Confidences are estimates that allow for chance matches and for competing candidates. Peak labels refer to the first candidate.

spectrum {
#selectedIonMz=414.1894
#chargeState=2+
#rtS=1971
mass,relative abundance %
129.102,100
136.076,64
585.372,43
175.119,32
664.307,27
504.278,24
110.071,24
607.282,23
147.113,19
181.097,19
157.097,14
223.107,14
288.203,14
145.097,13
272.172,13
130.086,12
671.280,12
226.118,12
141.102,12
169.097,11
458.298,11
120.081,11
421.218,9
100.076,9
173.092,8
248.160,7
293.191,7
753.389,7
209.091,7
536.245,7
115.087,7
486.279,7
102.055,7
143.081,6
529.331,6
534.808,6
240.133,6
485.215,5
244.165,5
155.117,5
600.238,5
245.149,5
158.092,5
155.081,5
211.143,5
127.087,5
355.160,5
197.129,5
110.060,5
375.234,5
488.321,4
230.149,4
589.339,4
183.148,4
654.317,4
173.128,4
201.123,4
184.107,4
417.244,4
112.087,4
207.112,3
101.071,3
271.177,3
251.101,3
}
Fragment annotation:
  175.119 y1+ +R
  485.215 y3+ +YM[+15.9949]
  600.238 y4+ +D
  671.280 y5+ +A
  157.097 b2+ +GV
  158.092 y1-NH3+
  421.218 y3-CH4SO+
  536.245 y4-CH4SO+
  607.282 y5-CH4SO+
  129.102 a2+
  112.087 imm(R-NH3)
  136.076 imm(Y)
Assignment: GVADYM[+15.9949]R 0.99
Mods: oxidation on M6 | Precursor mass error: -0.1 ppm | Residues the ladder does not order: G1-V2, Y5-M6

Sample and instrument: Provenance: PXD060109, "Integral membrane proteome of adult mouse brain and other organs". The sample was taken from Mus musculus. The sample: genotype: wild type; material: forebrain; extract: integral membrane fraction (carbonate-extracted); time: adult. The digestion used trypsin.